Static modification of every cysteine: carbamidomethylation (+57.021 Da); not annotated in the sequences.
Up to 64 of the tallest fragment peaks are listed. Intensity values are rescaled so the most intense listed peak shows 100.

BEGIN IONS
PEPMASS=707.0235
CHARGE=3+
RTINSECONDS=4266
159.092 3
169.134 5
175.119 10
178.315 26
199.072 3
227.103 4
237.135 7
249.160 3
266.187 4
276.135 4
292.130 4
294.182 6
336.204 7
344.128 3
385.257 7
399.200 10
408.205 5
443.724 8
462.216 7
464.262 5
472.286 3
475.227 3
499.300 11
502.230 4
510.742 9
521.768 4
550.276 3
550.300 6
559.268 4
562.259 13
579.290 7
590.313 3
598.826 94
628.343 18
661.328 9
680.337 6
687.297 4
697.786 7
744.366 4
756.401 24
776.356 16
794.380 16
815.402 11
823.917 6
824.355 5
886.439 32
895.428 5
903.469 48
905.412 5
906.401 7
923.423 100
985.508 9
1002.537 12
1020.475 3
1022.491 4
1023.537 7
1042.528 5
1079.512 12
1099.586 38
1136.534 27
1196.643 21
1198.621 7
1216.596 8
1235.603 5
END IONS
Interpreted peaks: y1 = 175.119, y3 = 385.257, y4 = 499.300, y5 = 628.343, y6 = 756.401, y7 = 903.469, y8 = 1002.537, y9 = 1099.586, y9^2 = 550.300, y10 = 1196.643, y10^2 = 598.826, b2 = 237.135, b3 = 336.204, b4 = 464.262, b5 = 579.290, b6 = 680.337, b7 = 794.380, b8 = 923.423, b8^2 = 462.216, b9 = 1020.475, b9^2 = 510.742, b10^2 = 559.268, b11 = 1216.596, y7-17 = 886.439, y7-17^2 = 443.724, y8-17 = 985.508, y10-17^2 = 590.313, b5-17 = 562.259, b8-18 = 905.412, b8-17 = 906.401, b9-17^2 = 502.230, a8 = 895.428, internal-EP = 227.103, internal-FQ = 276.135, internal-PPV = 294.182
Proposed sequence: VHVQDTNEPPVFQENPLR
Reliability: 99%
Modifications: none
Chemical formula: C93H143N27O30
Mass error: -0.4 ppm
Share of listed intensity explained: 73%
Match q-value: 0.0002
Protein match: Cadherin-15 (CDH15, P55291)
Organism: Homo sapiens

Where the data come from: Derived from Homo sapiens. Proteolytic enzyme: trypsin. MS2 fragmentation method: HCD.